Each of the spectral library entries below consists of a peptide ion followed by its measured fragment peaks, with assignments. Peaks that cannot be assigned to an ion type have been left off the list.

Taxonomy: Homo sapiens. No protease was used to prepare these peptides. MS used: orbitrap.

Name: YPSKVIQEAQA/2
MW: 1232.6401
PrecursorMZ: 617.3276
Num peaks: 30
136.076 100 imm Y
185.092 5 int. PS
200.103 74 y2-18
201.087 67 y2-17
218.114 20 y2
233.129 17 a2
240.098 6 int. QE-18
242.150 13 int. IQ
258.109 9 int. QE
261.124 14 b2
272.125 10 y3-17
311.135 11 int. QEA-18
313.187 24 int. PSK
329.145 13 int. QEA
348.156 7 b3
371.193 5 int. IQE
412.256 17 int. PSKV
476.251 18 b4
525.339 9 int. PSKVI
547.324 10 a5
557.308 23 b5-18
575.319 27 b5
653.399 6 int. PSKVIQ
660.408 6 a6
688.403 15 b6
799.435 6 b7-17
816.462 17 b7
945.504 12 b8
988.548 4 a9
1016.538 17 b9
Estimated confidence: 0.99